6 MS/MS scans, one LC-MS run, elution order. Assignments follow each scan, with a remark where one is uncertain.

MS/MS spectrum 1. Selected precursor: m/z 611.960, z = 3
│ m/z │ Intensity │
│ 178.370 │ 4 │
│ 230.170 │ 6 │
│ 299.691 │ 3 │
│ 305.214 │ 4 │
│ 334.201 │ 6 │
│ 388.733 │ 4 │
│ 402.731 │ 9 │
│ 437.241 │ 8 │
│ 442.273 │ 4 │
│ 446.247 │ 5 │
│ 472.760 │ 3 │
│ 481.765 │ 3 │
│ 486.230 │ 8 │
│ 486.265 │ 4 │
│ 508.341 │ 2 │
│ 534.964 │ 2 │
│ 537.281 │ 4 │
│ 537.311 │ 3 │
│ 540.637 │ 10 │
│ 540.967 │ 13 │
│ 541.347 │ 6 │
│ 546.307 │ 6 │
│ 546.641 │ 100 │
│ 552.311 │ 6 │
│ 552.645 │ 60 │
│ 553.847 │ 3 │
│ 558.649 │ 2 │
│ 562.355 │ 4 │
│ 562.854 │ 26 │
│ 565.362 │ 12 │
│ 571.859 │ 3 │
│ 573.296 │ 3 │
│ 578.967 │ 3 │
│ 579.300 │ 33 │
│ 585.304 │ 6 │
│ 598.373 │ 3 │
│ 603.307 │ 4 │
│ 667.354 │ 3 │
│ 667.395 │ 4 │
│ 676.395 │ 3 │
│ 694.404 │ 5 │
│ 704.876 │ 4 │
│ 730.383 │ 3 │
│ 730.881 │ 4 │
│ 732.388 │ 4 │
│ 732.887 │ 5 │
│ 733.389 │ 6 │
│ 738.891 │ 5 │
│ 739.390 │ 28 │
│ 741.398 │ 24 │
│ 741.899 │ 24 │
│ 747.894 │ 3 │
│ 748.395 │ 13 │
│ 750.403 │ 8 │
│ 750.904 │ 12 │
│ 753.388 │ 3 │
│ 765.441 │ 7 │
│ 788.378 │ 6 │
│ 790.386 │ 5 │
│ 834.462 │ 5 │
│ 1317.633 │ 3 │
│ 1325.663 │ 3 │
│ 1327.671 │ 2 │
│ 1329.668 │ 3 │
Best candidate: (+304.21)-HRS(+79.97)HS(+79.97)AEGGK(+304.21)
Reliability: very strong
Backbone bonds with an ion: 6 of 9
Explained peaks: precursor-H3PO4³⁺ (579.300), y3 (565.362), b4-H3PO4²⁺ (402.731), b5-H3PO4²⁺ (486.230), y5 (765.441), b3-H3PO4²⁺ (334.201), y6-H3PO4 (834.462), y4 (694.404), b3-H3PO4 (667.395), whole tag (305.214), y7-H3PO4²⁺ (486.265), b1 (442.273), b2²⁺ (299.691), b2 (598.373), y4-H2O (676.395), y2 (508.341)

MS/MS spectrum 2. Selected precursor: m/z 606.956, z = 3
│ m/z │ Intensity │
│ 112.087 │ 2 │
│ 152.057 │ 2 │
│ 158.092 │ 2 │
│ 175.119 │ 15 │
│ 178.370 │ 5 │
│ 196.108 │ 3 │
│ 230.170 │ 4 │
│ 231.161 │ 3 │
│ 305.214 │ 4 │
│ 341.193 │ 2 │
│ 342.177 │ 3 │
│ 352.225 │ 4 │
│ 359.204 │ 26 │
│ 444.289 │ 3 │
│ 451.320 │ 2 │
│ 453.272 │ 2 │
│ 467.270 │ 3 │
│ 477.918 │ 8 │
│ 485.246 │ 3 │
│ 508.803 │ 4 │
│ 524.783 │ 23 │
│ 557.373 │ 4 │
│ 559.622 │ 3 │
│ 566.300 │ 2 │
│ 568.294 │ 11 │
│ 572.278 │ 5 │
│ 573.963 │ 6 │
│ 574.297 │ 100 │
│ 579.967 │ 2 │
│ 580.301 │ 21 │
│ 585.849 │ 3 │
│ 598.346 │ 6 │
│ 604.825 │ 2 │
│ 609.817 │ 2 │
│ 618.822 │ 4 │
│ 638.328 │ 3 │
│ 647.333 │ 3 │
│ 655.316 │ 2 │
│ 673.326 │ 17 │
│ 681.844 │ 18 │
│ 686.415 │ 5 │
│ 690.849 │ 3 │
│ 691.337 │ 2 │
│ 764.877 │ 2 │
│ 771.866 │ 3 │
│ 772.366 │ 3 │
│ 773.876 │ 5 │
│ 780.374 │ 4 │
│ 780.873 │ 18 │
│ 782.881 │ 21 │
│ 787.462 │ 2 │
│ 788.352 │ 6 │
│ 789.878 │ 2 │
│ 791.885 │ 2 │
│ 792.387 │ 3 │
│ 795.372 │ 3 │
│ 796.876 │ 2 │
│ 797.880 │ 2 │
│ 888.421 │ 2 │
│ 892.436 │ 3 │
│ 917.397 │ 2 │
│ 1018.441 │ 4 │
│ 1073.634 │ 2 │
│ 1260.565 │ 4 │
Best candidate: (+304.21)-RLETEDTSGS(+79.97)PSR
Reliability: strong
Backbone bonds with an ion: 8 of 12
Explained peaks: precursor-H3PO4³⁺ (574.297), y3 (359.204), b6²⁺ (524.783), b10-H3PO4²⁺ (681.844), y7-H3PO4 (673.326), y1 (175.119), y8-H3PO4 (788.352), b3-NH3 (686.415), y6-H3PO4 (572.278), y10-H3PO4 (1018.441), b8²⁺ (618.822), whole tag (305.214), y12-H3PO4 (1260.565), b3²⁺ (352.225), b2-NH3 (557.373), y5-H3PO4 (485.246), b9-H2O²⁺ (638.328), b1²⁺ (231.161), b9²⁺ (647.333), b5²⁺ (467.270), y3-NH3 (342.177), Imm-R-NH3 (112.087), b8-H2O²⁺ (609.817), y1-NH3 (158.092), y3-H2O (341.193), b7-H2O²⁺ (566.300), y9-H3PO4 (917.397), b4-NH3 (787.462)

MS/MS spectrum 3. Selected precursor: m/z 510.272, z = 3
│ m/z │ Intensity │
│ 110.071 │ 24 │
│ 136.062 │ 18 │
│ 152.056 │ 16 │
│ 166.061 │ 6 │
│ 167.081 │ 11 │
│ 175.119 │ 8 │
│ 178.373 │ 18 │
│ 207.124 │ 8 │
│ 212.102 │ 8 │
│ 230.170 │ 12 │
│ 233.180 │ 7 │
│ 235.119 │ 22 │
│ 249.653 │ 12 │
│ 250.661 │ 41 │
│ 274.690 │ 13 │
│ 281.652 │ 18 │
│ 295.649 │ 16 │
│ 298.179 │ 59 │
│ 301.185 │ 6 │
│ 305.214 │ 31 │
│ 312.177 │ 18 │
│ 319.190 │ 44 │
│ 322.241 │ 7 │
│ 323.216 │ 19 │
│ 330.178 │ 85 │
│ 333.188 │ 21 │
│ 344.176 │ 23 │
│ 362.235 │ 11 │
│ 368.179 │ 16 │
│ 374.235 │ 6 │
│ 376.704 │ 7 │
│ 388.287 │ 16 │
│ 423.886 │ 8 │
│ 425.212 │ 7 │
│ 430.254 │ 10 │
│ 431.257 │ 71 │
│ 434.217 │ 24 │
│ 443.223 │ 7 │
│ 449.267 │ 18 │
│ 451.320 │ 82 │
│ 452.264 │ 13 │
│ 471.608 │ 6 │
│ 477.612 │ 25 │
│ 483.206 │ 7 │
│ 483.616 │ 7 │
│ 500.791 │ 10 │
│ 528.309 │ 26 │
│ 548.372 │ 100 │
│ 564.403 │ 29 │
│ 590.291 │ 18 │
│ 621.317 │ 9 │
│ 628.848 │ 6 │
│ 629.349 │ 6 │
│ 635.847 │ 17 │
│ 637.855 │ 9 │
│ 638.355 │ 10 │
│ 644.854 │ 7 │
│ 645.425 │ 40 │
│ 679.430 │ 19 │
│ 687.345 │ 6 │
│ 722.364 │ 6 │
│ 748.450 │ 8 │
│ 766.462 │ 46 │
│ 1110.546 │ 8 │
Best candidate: (+304.21)-GS(+79.97)PHSDLK(+304.21)
Reliability: very strong
Backbone bonds with an ion: 7 of 7
Explained peaks: y1 (451.320), b2-H3PO4 (431.257), y4 (766.462), whole tag (305.214), y2 (564.403), b3-H3PO4 (528.309), precursor-H3PO4³⁺ (477.612), b6-H3PO4²⁺ (434.217), Imm-H (110.071), b4-H3PO4²⁺ (333.188), y3 (679.430), y5²⁺ (452.264), b1 (362.235), y6²⁺ (500.791), y4-H2O (748.450), b5-H3PO4²⁺ (376.704), b6²⁺ (483.206)

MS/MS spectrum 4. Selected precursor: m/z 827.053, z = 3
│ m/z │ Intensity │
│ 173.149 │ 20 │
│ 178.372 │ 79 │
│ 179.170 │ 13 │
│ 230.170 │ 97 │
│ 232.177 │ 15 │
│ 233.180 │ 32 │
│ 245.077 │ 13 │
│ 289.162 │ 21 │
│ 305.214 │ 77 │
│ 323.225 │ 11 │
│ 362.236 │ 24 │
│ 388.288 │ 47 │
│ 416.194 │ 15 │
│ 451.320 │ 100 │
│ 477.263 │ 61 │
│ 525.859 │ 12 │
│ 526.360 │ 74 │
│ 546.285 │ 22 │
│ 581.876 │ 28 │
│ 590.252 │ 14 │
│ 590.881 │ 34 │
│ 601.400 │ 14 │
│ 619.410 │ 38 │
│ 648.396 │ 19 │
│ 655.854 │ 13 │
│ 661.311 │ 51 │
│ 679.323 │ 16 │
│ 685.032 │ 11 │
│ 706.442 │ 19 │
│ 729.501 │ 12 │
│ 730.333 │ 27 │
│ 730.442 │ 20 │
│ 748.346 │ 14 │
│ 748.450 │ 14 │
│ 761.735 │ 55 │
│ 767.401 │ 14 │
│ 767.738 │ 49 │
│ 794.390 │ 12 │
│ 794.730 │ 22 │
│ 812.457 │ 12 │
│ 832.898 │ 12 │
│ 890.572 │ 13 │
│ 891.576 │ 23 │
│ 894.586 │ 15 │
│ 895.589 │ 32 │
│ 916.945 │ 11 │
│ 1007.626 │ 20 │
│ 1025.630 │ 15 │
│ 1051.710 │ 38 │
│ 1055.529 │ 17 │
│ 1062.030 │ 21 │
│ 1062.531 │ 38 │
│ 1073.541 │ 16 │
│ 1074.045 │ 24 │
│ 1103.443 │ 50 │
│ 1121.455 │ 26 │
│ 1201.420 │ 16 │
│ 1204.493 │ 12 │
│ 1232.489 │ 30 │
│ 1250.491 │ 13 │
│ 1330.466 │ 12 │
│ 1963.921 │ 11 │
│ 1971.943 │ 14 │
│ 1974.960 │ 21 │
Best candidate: (+304.21)-GDS(+79.97)DS(+79.97)EEDEPAK(+304.21)K(+304.21)
Reliability: very strong
Backbone bonds with an ion: 6 of 12
Explained peaks: y1 (451.320), whole tag (305.214), y4²⁺ (526.360), b2 (477.263), b4-H3PO4 (661.311), y4 (1051.710), y5²⁺ (590.881), y5-H2O²⁺ (581.876), b1 (362.236), precursor-H3PO4³⁺ M+1 (794.730), b3-H3PO4 (546.285), internal EPAK(+304.21) (730.442), y6²⁺ (648.396), b8-H3PO4 (1201.420), internal PAK(+304.21) (601.400), precursor-H3PO4³⁺ (794.390), b9-H3PO4 (1330.466)

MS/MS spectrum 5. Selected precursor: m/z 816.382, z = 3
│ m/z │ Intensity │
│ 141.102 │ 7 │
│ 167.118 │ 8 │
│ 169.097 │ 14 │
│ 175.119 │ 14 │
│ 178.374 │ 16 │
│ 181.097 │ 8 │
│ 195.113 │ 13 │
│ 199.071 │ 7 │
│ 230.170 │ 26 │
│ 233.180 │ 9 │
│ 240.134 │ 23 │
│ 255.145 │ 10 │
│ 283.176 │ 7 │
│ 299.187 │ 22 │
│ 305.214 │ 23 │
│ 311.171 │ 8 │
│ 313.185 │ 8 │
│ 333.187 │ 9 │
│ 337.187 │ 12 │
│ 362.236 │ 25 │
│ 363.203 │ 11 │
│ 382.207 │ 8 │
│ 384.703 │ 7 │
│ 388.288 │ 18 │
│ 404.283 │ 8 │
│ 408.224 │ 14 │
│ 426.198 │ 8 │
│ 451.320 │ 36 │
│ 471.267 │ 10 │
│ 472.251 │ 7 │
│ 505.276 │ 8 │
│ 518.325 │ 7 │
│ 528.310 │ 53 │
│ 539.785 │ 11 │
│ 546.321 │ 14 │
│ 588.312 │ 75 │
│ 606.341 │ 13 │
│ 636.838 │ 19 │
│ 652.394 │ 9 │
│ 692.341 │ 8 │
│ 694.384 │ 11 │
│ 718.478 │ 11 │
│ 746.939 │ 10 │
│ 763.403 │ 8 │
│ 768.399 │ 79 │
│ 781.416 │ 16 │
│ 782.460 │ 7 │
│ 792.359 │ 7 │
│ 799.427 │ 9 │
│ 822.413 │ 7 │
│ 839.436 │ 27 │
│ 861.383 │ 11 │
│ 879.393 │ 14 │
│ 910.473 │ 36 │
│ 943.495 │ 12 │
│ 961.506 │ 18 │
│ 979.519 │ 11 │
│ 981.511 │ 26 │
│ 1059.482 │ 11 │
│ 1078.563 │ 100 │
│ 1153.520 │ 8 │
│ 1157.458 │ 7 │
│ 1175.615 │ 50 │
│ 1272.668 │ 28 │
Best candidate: (+304.21)-GPS(+79.97)PSS(+79.97)PTPPPAAAPAEQAPR
Reliability: very weak
Runners-up: (+304.21)-GPS(+79.97)PS(+79.97)SPTPPPAAAPAEQAPR, very weak; (+304.21)-GPS(+79.97)PSSPT(+79.97)PPPAAAPAEQAPR, very weak; (+304.21)-GPSPS(+79.97)S(+79.97)PTPPPAAAPAEQAPR, very weak
Explained peaks (best match): y11 (1078.563), y7 (768.399), y12²⁺ (588.312), b3-H3PO4 (528.310), y12 (1175.615), y9 (910.473), y13 (1272.668), y8 (839.436), y10 (981.511), b1 (362.236), whole tag (305.214), internal PAA (240.134), y13²⁺ (636.838), y1 (175.119), b6-H3PO4 (879.393), internal PPAAA (408.224), internal PA (169.097), internal PP (195.113), internal PPAA (337.187), y11²⁺ (539.785), internal PPPA (363.203), y4 (471.267), y2-NH3 (255.145), internal PAAA (311.171), internal PPPAAA (505.276), internal PAEQ (426.198), internal PP-CO (167.118), y8-NH3 (822.413), internal PA-CO (141.102), b5-H2O (792.359), y7²⁺ (384.703), b8-H2O (1157.458)

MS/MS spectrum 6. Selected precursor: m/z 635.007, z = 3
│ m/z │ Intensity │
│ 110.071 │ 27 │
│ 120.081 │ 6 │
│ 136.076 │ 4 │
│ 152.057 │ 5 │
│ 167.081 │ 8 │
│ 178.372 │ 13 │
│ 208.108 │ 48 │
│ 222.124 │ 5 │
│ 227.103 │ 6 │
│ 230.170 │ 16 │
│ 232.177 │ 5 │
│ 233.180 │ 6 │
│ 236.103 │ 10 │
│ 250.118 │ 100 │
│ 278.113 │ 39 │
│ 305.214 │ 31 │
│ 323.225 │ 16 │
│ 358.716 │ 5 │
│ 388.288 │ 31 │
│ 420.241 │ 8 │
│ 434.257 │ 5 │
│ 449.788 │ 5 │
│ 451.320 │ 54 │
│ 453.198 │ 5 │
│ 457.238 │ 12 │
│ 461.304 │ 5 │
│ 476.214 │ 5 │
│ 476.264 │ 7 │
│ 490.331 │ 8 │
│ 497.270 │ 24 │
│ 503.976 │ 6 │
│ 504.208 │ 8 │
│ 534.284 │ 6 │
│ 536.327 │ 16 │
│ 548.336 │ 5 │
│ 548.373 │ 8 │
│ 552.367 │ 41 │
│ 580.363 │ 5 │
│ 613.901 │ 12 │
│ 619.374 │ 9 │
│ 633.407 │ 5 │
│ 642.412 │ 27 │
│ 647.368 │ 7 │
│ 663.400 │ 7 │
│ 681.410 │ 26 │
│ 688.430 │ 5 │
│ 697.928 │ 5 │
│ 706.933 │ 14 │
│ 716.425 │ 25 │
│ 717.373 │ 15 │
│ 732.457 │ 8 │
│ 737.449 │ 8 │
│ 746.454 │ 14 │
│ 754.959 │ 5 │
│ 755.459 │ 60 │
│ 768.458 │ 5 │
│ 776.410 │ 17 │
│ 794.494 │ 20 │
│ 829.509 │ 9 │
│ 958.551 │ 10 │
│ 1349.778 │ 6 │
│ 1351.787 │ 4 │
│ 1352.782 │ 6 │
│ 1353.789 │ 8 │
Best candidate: (+42.01)-SS(+79.97)PPEGK(+304.21)LETK(+304.21)
Reliability: strong
Runners-up: (+42.01)-S(+79.97)SPPEGK(+304.21)LETK(+304.21), very weak
Backbone bonds with an ion: 9 of 10
Explained peaks (best match): y8²⁺ (755.459), y1 (451.320), y2 (552.367), whole tag (305.214), y6²⁺ (642.412), y3 (681.410), internal PEGK(+304.21) (716.425), y4 (794.494), y9³⁺ (536.327), y8-H2O²⁺ (746.454), y7²⁺ (706.933), y5²⁺ (613.901), internal PEGK(+304.21)LE (958.551), internal PEGK(+304.21)L (829.509), internal EGK(+304.21) (619.374), internal EGK(+304.21)L (732.457), y3-H2O (663.400), y8³⁺ (503.976), y7-H2O²⁺ (697.928), y6-H2O²⁺ (633.407)

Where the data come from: This sample is of Mus musculus origin. Mouse pancreas tissue from a KRAS G12D PanIN model was analysed to study the role of BCKDK and BCKDH complex loss in pancreatic neoplasia. Phosphopeptides were enriched and quantified with TMT 16-plex labelling. Digestion of the proteins employed trypsin. Data were collected with HCD fragmentation on Orbitrap Fusion Lumos.